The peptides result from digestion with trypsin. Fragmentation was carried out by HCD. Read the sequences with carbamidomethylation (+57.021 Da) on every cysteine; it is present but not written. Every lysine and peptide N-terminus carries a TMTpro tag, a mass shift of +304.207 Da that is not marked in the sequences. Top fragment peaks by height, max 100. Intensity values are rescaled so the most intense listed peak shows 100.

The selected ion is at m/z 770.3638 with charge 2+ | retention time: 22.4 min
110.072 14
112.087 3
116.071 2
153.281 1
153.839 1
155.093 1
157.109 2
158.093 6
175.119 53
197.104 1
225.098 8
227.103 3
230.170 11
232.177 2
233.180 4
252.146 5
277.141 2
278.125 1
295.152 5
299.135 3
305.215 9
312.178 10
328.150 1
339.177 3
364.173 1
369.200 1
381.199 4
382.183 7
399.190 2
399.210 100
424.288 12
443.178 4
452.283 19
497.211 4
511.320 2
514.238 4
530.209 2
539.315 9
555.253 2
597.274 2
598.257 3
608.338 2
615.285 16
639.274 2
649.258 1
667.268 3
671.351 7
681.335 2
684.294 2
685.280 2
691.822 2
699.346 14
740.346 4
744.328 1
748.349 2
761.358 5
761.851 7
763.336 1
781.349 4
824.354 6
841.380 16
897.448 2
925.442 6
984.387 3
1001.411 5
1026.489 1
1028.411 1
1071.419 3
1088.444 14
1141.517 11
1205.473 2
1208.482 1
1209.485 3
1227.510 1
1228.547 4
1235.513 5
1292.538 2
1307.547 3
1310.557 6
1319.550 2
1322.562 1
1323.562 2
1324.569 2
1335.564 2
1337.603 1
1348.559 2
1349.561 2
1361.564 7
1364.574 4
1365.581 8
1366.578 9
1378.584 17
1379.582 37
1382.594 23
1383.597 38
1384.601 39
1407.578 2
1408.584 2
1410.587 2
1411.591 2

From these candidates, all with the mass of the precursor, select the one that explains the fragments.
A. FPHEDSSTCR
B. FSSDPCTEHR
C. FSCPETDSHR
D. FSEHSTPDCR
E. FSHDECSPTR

Selected: C, FSCPETDSHR. How many b and y ions match? 4 for A, 8 for B, 16 for C, 6 for D and 6 for E.

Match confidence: 99%
Matched peaks:
m/z 110.072: immonium H
m/z 112.087: immonium R-NH3
m/z 157.109: y1-H2O
m/z 158.093: y1-NH3
m/z 175.119: y1
m/z 197.104: int SH-CO
m/z 225.098: int SH
m/z 227.103: int PE
m/z 295.152: y2-NH3
m/z 305.215: tag ion
m/z 312.178: y2
m/z 328.150: int PET
m/z 381.199: y3-H2O
m/z 382.183: y3-NH3
m/z 399.210: y3
m/z 424.288: a1
m/z 443.178: int PETD
m/z 452.283: b1
m/z 497.211: y4-NH3
m/z 511.320: a2
m/z 514.238: y4
m/z 530.209: int PETDS
m/z 539.315: b2
m/z 597.274: y5-H2O
m/z 598.257: y5-NH3
m/z 615.285: y5
m/z 667.268: int PETDSH
m/z 671.351: a3
m/z 681.335: b3-H2O
m/z 699.346: b3
m/z 744.328: y6
m/z 761.358: p-H2O²⁺
m/z 761.851: p-NH3²⁺
m/z 824.354: y7-NH3
m/z 841.380: y7
m/z 897.448: a5
m/z 925.442: b5
m/z 984.387: y8-NH3
m/z 1001.411: y8
m/z 1026.489: b6
m/z 1071.419: y9-NH3
m/z 1088.444: y9
m/z 1141.517: b7
m/z 1228.547: b8